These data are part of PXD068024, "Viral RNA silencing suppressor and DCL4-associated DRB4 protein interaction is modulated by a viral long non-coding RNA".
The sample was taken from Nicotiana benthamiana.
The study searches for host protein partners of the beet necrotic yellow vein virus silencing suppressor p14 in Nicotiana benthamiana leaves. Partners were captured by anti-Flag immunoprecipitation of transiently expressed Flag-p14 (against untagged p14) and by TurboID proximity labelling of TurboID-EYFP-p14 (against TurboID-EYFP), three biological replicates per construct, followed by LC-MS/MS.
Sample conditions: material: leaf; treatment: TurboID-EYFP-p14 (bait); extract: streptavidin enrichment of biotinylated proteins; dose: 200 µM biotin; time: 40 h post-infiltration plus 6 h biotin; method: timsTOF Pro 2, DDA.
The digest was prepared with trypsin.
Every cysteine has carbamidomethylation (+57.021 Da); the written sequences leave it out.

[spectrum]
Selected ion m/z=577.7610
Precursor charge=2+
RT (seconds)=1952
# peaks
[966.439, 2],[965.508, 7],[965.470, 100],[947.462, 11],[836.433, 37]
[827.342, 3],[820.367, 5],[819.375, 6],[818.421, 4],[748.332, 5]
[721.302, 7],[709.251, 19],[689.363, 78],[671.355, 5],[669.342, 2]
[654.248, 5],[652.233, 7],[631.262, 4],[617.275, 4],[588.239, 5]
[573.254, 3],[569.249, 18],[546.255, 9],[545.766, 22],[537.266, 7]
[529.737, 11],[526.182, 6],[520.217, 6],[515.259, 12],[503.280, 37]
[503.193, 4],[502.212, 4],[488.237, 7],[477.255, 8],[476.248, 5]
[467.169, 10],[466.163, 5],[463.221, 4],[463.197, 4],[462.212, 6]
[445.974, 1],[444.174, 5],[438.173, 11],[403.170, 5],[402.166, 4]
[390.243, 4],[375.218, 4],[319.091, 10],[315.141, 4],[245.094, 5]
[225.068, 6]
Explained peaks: 315.141 -> int WGA, 319.091 -> b2+, 375.218 -> y3+, 402.166 -> b3-CH4SO+, 438.173 -> a3+, 462.212 -> int FWGA, 463.197 -> int EFW, 466.163 -> b3+, 503.280 -> y5+, 520.217 -> int EFWG, 569.249 -> precursor-NH3++, 588.239 -> b4-CH4SO+, 652.233 -> b4+, 671.355 -> y6-H2O+, 689.363 -> y6+, 709.251 -> b5+, 818.421 -> y7-H2O+, 836.433 -> y7+, 947.462 -> y8-H2O+, 965.470 -> y8+
Possible sequences: {"(+42.01)-M(+15.99)EFWGAEVK": 0.99}
Modified residues: acetylation on the N-terminus and oxidation on M1
Monoisotopic mass: 1153.5114 Da
Error: -3.4 ppm
Share of listed intensity explained: 66%
Bonds covered: 6 of 8
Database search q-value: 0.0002
Neutral mass: 1153.507 Da
Order taken from the database: E7-K9